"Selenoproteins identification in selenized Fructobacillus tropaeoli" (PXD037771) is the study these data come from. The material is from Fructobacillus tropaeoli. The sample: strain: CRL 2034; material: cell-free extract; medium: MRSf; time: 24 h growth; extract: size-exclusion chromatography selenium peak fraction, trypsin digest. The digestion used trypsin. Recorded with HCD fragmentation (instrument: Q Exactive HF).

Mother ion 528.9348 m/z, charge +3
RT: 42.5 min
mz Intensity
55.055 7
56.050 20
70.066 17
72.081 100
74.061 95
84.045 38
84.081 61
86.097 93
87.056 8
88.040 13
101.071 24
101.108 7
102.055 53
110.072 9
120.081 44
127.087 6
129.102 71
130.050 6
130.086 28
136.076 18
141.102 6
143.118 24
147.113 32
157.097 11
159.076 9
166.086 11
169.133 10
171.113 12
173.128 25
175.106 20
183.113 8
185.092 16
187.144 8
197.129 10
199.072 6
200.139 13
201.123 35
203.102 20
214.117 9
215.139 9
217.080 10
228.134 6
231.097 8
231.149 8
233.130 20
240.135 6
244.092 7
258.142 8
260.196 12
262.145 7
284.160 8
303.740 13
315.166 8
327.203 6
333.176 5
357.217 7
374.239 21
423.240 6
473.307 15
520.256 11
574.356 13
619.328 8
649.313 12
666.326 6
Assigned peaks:
| m/z | ion |
|---|---|
| 147.113 | y1 |
| 74.061 | y1^2+ |
| 260.196 | y2 |
| 374.239 | y3 |
| 473.307 | y4 |
| 574.356 | y5 |
| 423.240 | b3 |
| 666.326 | b5 |
| 129.102 | y1-H2O |
| 130.086 | y1-NH3 |
| 357.217 | y3-NH3 |
| 520.256 | b4-NH3 |
| 101.108 | a1 |
| 315.166 | TVN internal |
| 327.203 | VNL internal |
| 72.081 | Imm-V |
| 84.045 | Imm-E-H2O |
| 84.081 | Imm-K-NH3 |
| 86.097 | Imm-L/I |
| 87.056 | Imm-N |
| 88.040 | Imm-D |
| 102.055 | Imm-E |
| 120.081 | Imm-F |
Candidates:
1. KFFNETDETVNLK (confidence 0.99)
Elemental formula: C71H109N17O24
Calculated monoisotopic mass: 1583.7831 Da
Matched intensity: 60%
Backbone bonds with an ion: 7 of 12
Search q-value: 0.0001
Neutral mass: 1583.783 Da
Order taken from the database: K1-F3, N4-E5, T6-E8